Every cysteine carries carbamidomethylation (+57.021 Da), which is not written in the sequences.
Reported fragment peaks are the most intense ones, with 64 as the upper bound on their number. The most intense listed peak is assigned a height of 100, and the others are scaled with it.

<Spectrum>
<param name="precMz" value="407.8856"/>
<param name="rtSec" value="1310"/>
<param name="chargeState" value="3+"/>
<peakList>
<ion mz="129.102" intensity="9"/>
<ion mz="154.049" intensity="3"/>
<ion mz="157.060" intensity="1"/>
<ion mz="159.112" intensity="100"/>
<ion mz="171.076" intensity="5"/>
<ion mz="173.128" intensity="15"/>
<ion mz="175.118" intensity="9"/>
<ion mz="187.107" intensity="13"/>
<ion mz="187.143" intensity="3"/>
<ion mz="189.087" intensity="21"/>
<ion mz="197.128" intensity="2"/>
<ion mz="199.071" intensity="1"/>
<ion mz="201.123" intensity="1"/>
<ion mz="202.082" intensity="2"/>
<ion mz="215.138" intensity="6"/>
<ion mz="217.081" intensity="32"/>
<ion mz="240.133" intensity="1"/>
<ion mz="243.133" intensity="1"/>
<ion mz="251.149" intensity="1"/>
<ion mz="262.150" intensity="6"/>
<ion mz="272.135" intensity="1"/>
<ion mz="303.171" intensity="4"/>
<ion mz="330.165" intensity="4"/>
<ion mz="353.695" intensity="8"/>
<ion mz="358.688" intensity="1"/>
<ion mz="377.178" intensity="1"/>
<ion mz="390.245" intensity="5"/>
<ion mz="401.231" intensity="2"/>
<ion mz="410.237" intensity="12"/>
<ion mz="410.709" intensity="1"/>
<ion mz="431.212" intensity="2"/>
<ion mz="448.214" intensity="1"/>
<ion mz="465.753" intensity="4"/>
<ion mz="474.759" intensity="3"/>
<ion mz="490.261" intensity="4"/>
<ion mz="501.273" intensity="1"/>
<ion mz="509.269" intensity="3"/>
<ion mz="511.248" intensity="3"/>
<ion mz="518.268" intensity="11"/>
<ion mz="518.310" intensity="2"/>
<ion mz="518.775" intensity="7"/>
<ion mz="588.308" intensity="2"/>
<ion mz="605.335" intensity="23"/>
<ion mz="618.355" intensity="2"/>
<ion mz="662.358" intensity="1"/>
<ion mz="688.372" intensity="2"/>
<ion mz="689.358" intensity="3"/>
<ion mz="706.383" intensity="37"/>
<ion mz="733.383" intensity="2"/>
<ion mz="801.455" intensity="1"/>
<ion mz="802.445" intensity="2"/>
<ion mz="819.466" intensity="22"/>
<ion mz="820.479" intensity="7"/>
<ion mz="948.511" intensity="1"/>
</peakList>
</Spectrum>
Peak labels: 175.12 is y1, 262.15 is y2, 390.25 is y3, 605.34 is y5, 303.17 is y5²⁺, 706.38 is y6, 353.70 is y6²⁺, 819.47 is y7, 410.24 is y7²⁺, 948.51 is y8, 474.76 is y8²⁺, 187.11 is b2, 501.27 is y4-NH3, 588.31 is y5-NH3, 688.37 is y6-H2O, 689.36 is y6-NH3, 801.46 is y7-H2O, 802.45 is y7-NH3, 401.23 is y7-H2O²⁺, 465.75 is y8-H2O²⁺, 509.27 is y9-H2O²⁺, 159.11 is a2, 171.08 is internal TS-H2O, 187.14 is internal LT-CO, 189.09 is internal TS, 197.13 is internal LT-H2O, 199.07 is internal SE-H2O, 215.14 is internal LT, 217.08 is internal SE, 243.13 is internal EL, 330.17 is internal SEL, 431.21 is internal SELT
Plausible peptides:
* SVSELTSQKSR: very high
Mods: none | Elemental formula: C49H88N16O20 | Mass error: -0.9 ppm | Bonds covered: 8 of 10 | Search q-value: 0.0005 | Measured neutral mass: 1220.635 Da | Residues the ladder does not order: S1-V2, S7-Q8

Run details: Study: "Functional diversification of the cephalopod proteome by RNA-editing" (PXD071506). The study's record names Homo sapiens and Doryteuthis pealeii. Enzyme: trypsin. Spectra from Orbitrap Exploris 480, fragmentation method HCD.